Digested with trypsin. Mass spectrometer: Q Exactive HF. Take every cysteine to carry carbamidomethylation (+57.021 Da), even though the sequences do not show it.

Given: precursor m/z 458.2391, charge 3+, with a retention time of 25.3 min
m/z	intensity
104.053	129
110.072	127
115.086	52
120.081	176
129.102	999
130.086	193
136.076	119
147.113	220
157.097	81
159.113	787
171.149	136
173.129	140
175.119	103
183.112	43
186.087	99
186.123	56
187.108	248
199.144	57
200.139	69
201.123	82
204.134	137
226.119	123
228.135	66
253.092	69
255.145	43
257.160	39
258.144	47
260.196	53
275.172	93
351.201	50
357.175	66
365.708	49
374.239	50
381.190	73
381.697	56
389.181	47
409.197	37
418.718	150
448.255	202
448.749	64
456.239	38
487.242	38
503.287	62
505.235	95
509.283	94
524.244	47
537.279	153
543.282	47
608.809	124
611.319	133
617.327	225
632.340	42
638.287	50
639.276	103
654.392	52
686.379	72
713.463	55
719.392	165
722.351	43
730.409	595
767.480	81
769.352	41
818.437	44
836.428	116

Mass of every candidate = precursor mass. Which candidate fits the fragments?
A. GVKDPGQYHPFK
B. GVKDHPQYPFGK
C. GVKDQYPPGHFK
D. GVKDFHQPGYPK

Result: B, GVKDHPQYPFGK.

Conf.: 99%
Peak identities:
ion	m/z
Imm-H	110.072
Imm-F	120.081
a2	129.102
y1-NH3	130.086
Imm-Y	136.076
y1	147.113
b2	157.097
y2-H2O	186.123
y2-NH3	187.108
y2	204.134
internal PQ	226.119
internal DH	253.092
y3	351.201
internal KDH	381.190
b7²⁺	381.697
internal PQY	389.181
y7²⁺	418.718
y4	448.255
y8²⁺	487.242
a5	509.283
b5	537.279
y10²⁺	608.809
y5	611.319
y6-NH3	722.351
y7	836.428